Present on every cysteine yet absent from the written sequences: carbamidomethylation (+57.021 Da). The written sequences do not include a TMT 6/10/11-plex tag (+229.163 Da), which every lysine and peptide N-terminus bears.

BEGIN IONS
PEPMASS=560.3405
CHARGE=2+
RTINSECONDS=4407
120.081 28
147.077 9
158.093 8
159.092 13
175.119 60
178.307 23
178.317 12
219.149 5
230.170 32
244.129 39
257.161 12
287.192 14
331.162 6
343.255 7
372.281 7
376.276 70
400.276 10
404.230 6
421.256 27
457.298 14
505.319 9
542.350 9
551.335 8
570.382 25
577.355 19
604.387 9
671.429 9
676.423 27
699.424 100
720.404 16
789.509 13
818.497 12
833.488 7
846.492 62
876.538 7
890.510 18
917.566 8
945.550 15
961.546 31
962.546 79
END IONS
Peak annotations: 120.08 -> imm(F) | 158.09 -> y1-NH3 | 175.12 -> y1 | 230.17 -> whole tag | 257.16 -> y2-NH3 | 287.19 -> b1 | 372.28 -> a2 | 400.28 -> b2 | 404.23 -> y3-NH3 | 421.26 -> y3 | 457.30 -> b3 | 551.34 -> precursor-H2O²⁺ | 570.38 -> b4 | 671.43 -> a5 | 699.42 -> b5 | 720.40 -> y6 | 818.50 -> a6 | 833.49 -> y7 | 846.49 -> b6
Top hit: GIGLEFVR
Est. probability: 99%
Alternatives: none
Monoisotopic mass: 1118.6651 Da; Error: +1.2 ppm; Matched intensity: 52%; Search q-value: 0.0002; Order taken from the database: none

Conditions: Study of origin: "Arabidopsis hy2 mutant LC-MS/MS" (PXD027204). This sample is of Arabidopsis thaliana origin. The sample: strain: Col-4; material: seedlings; genotype: wild type; medium: half-strength Murashige and Skoog, 1% sucrose, agar; fraction: 5. Enzyme used for proteolysis: trypsin. Which instrument and fragmentation? Orbitrap Fusion Lumos and HCD.